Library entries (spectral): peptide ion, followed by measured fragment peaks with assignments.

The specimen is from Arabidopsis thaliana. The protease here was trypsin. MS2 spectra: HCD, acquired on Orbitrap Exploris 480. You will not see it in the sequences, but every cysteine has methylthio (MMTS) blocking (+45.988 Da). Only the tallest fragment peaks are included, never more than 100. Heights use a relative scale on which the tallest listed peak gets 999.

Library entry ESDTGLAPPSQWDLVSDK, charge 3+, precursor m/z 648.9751
<pre>
126.0553: 44
126.1237: 41
129.1025: 74 "y1-H2O"
130.0656: 62
130.0866: 57 "y1-NH3"
133.9153: 40
134.5071: 35
141.1025: 58 "internal AP-CO"
143.1183: 72 "internal GL-CO"
147.1133: 110 "y1"
159.0770: 48 "internal TG"
159.0919: 142 "immonium W"
169.0974: 42 "internal AP"
171.0768: 38
171.1126: 42 "internal GL"
189.0875: 113 "a2"
195.1143: 36 "internal PP"
199.0719: 78 "b2-H2O"
216.0981: 40 "internal SQ"
217.0825: 78 "b2"
227.2909: 361
227.3062: 108
244.1301: 35 "y2-H2O"
254.1519: 36
262.1414: 86 "y2"
264.1356: 53 "internal PPS-H2O"
274.1040: 44 "internal DTG"
282.1463: 80 "internal PPS"
288.1214: 46
299.1717: 42
314.0977: 45 "b3-H2O"
343.1290: 46
349.1731: 377 "y3"
374.2312: 41
397.1359: 76
410.2054: 131 "internal PPSQ"
415.1448: 103 "b4-H2O"
448.2414: 111 "y4"
454.1569: 161
456.2123: 60
472.1691: 164 "b5-H2O"
490.1778: 43 "b5"
504.4146: 45
527.2482: 47
545.2585: 54
560.2804: 73
561.2175: 50
561.3259: 197 "y5"
585.2521: 148 "b6-H2O"
587.7926: 165 "y10 2+"
603.2624: 82 "b6"
614.2584: 42 "internal PSQWD"
627.3136: 191 "y11-H2O 2+"
636.3183: 999 "y11 2+"
638.2812: 55
656.2899: 170 "b7-H2O"
662.8321: 40 "y12-H2O 2+"
674.2985: 90 "b7"
676.3549: 234 "y6"
711.3095: 128 "internal PPSQWD"
824.3977: 79
862.4323: 311 "y7"
923.4592: 43
990.4894: 85 "y8"
992.5121: 40
1059.5132: 92 "y9-H2O"
1077.5288: 113 "y9"
1125.5195: 67
1156.5614: 75 "y10-H2O"
1174.5751: 365 "y10"
1189.4073: 38
1271.6278: 127 "y11"
1418.6323: 47
1939.7937: 43
</pre>
Certainty: 0.99

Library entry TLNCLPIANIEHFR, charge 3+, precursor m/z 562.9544
<pre>
120.0810: 40 "immonium F"
122.0101: 15
126.1280: 11
129.0118: 12
129.1026: 35
130.0652: 10
130.0867: 14
136.0760: 42
142.1232: 26
143.1182: 57
147.1132: 23
169.1340: 14
171.0229: 12
175.1196: 48 "y1"
183.1498: 223 "internal LP-CO"
185.1651: 16
186.0877: 11 "internal AN"
187.1448: 999 "a2"
188.0494: 41
197.1293: 11 "b2-H2O"
200.1404: 12 "internal LN-CO"
201.1240: 15
211.1450: 93 "internal LP"
212.1036: 20
215.1398: 163 "b2"
219.0266: 11
227.2858: 40
227.3019: 93
228.1349: 46 "internal LN"
230.1278: 11 "y3 2+"
235.0948: 43 "internal CL-CO"
236.0530: 136 "internal NC-CO"
238.0483: 11
262.1194: 12
263.0889: 14 "internal CL"
264.0480: 215 "internal NC"
282.1821: 52 "internal PIA"
283.1404: 16
297.1568: 14
318.0953: 13
322.1890: 42 "y2"
329.1821: 42 "b3"
332.1107: 13
359.1205: 22
360.1046: 16
377.1324: 127 "internal LNC"
396.2252: 27 "internal PIAN"
442.2229: 16 "y3-NH3"
443.7303: 41 "y7 2+"
445.1956: 20
459.2478: 95 "y3"
460.1689: 11 "b4-H2O"
474.1859: 12 "internal NCLP"
478.1796: 17 "b4"
481.3136: 12
482.2758: 12
500.2738: 31 "y8 2+"
509.3102: 21 "internal PIANI"
531.2870: 28
540.2880: 33 "y9-NH3 2+"
548.8004: 315 "y9 2+"
574.2477: 10
588.2910: 121 "y4"
591.2657: 16 "b5"
595.3047: 10
598.2770: 10
605.3412: 28 "y10 2+"
621.3253: 15
680.3431: 10
701.3760: 65 "y5"
711.3611: 10
754.3765: 14
776.4160: 10
798.3942: 14 "y6-NH3"
815.3270: 12
815.4186: 143 "y6"
818.3699: 15
869.4304: 20 "y7-NH3"
886.4552: 324 "y7"
897.4214: 17
922.4800: 14
976.4503: 15
999.5391: 101 "y8"
1009.5322: 13
1079.5679: 31 "y9-NH3"
1096.5933: 543 "y9"
1209.6772: 19 "y10"
</pre>
Certainty: 0.99

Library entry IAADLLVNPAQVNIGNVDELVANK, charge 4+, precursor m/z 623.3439
<pre>
120.0816: 99
125.7073: 103
136.0762: 187
147.1130: 119 "y1"
157.1344: 98 "a2"
186.1246: 118 "internal VN-CO"
201.1242: 147
214.1191: 92 "internal VN"
227.2959: 999
261.1583: 125 "y2"
297.1585: 178 "internal PAQ"
332.1943: 103 "y3"
371.1948: 166 "b4"
431.2630: 156 "y4"
484.2772: 210 "b5"
544.3484: 113 "y5"
597.3612: 141 "b6"
673.3900: 109 "y6"
788.4185: 305 "y7"
810.4789: 201 "b8"
858.6820: 107
875.9194: 107
989.0381: 109
1058.5503: 173 "y10"
1150.5720: 111
1196.5916: 125
</pre>
Certainty: 0.99

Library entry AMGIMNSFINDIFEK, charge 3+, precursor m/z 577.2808
<pre>
120.0812: 999 "immonium F"
127.0870: 594
129.1026: 96 "y1-H2O"
130.0869: 66 "y1-NH3"
142.2121: 49
143.1185: 139
144.7076: 53
147.1134: 82 "y1"
149.3766: 54
159.0923: 111
175.0906: 355 "a2"
203.0856: 157 "b2"
227.2870: 286
227.3030: 394
230.0781: 122 "internal ND"
246.0932: 68 "internal MN"
258.1464: 68 "y2-H2O"
260.1082: 113 "b3"
276.1567: 106 "y2"
277.1176: 112 "internal FE"
343.1631: 215 "internal IND"
345.1960: 75 "a4"
373.1918: 149 "b4"
415.1666: 79
423.2246: 290 "y3"
432.2258: 53
475.2400: 56
480.7020: 56
485.2208: 61
485.6600: 56
490.2302: 75 "internal FIND"
503.2321: 70
536.3102: 148 "y4"
651.3401: 83 "y5"
688.2881: 74 "b7-NH3"
748.3574: 99 "y6-NH3"
764.6318: 55
765.3815: 505 "y6"
766.9850: 50
776.3428: 73
789.2110: 54
878.4647: 332 "y7"
956.7095: 55
1025.5327: 89 "y8"
</pre>
Certainty: 0.99

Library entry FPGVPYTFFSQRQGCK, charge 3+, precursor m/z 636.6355
<pre>
120.0812: 740 "immonium F"
129.1027: 223 "y1-H2O"
130.0866: 83 "y1-NH3"
136.0761: 118 "immonium Y"
143.1183: 108
147.1136: 184 "y1"
155.0819: 453 "internal PG"
157.1346: 103
165.4099: 59
187.1443: 71
217.1350: 111 "a2"
226.1557: 151
227.2960: 781
233.1290: 139 "internal PY-CO"
240.1712: 126
245.1287: 71 "b2"
254.1505: 237 "internal PGV"
261.1245: 140 "internal PY"
262.1407: 310
268.1668: 97
293.6121: 70
302.1511: 232 "b3"
305.1241: 67
349.7568: 60
363.7505: 74
373.2243: 130
387.7100: 74
397.5175: 72
409.2112: 82
415.8965: 61
466.2327: 158
474.7282: 67
490.2315: 100
510.7616: 67
587.9505: 83
606.0880: 64
624.2864: 136 "y10 2+"
705.8232: 117 "y11 2+"
712.8818: 97
745.3404: 93 "y12-H2O 2+"
745.8372: 153 "y12-NH3 2+"
754.3472: 999 "y12 2+"
832.3940: 89 "y14 2+"
832.8966: 107 "y14 2+ M+1"
844.0795: 68
852.3900: 183 "y7"
999.4516: 285 "y8"
1004.5724: 148
1018.2208: 82
1146.5229: 144 "y9"
1247.5745: 262 "y10"
</pre>
Certainty: 0.99